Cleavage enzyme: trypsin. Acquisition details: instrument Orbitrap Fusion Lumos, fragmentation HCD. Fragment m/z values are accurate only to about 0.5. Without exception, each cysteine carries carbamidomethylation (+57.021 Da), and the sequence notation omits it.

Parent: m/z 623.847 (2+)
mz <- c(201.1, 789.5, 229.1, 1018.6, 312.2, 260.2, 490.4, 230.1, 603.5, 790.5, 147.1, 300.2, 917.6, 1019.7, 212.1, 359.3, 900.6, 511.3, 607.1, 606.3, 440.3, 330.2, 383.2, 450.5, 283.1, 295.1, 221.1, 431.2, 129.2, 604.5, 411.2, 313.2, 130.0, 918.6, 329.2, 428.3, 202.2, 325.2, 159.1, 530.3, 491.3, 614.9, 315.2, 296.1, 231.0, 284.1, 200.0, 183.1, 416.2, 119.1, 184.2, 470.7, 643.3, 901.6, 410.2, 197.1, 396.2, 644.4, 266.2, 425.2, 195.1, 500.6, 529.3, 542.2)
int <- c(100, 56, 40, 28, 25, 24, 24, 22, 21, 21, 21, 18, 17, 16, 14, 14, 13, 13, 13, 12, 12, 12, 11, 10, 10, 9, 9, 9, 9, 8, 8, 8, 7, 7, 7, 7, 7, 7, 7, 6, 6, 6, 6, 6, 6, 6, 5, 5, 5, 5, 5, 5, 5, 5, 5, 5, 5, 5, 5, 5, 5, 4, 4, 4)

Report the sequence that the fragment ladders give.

The uncharged mass of the precursor at m/z 623.847 (2+) is 1245.679 Da.

y series, reading in from the C-terminus, initial value water plus a proton (19.018):
y1 147.1: +128.1 = K/Q
y2 260.2: +113.1 = L/I
y3 359.3: +99.1 = V
y4 490.4: +131.1 = M
y5 603.5: +113.1 = L/I
y6 789.5: +186.0 = W
y7 917.6: +128.1 = K/Q
y8 1018.6: +101.0 = T
From the end of the y ladder to the whole peptide (MH+): 228.1 = maybe D + L/I, or E + V, or M + P, or N + N; order not shown

The b ions, taken from the N-terminus, build up from a proton (1.007):
b2 229.1: +228.1 = maybe D + L/I, or E + V, or M + P, or N + N; order not shown
b3 330.2: +101.1 = T

What the steps support is <228.1>T(K/Q)WLMVL(K/Q); they leave the rest open. Each L may be isoleucine.

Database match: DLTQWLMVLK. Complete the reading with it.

DL weighs 228.111, for the gap of 228.1.
Total: 1245.679 Da calculated, 1245.679 Da from the precursor.

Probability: 99%
Assigned peaks:
201.1 → a2
789.5 → y6
229.1 → b2
1018.6 → y8
312.2 → b3-H2O
260.2 → y2
490.4 → y4
603.5 → y5
790.5 → y6 isotope
147.1 → y1
917.6 → y7
1019.7 → y8 isotope
212.1 → b2-NH3
359.3 → y3
900.6 → y7-NH3
440.3 → b4-H2O
330.2 → b3
129.2 → y1-H2O
604.5 → y5 isotope
918.6 → y7 isotope
159.1 → W immonium
491.3 → y4 isotope
614.9 → parent-H2O^2+
901.6 → y7-NH3 isotope